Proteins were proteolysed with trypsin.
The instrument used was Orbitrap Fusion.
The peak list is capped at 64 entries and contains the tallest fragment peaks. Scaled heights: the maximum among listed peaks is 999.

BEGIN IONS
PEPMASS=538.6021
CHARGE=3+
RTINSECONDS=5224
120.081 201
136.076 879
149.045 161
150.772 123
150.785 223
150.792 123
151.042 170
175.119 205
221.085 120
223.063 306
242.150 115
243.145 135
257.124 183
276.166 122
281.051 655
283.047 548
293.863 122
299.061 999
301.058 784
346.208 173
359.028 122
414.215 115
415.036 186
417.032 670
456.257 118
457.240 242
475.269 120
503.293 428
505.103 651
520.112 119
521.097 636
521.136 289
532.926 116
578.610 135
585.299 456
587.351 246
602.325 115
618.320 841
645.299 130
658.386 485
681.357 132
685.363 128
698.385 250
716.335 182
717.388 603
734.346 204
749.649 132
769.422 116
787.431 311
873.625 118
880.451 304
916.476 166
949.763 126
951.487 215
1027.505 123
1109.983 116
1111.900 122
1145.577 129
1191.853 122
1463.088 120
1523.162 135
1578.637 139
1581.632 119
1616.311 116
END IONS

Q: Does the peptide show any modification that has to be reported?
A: No.

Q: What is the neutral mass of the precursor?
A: Take the m/z, subtract 1.00728, multiply what remains by 3, and you get 1612.784 Da.

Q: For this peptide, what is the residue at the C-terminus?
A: Residue: arginine (R).

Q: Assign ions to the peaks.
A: 136.076: Y immonium | 175.119: y1 | 243.145: y4-H2O++ | 257.124: b3 | 276.166: y2 | 503.293: y4 | 532.926: parent-NH3+++ | 618.320: y5 | 645.299: b7-H2O | 716.335: b8-H2O | 717.388: y6 | 734.346: b8 | 880.451: y7 | 951.487: y8

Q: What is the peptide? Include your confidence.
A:
1. QGAATYAAYVDNLTR, 99%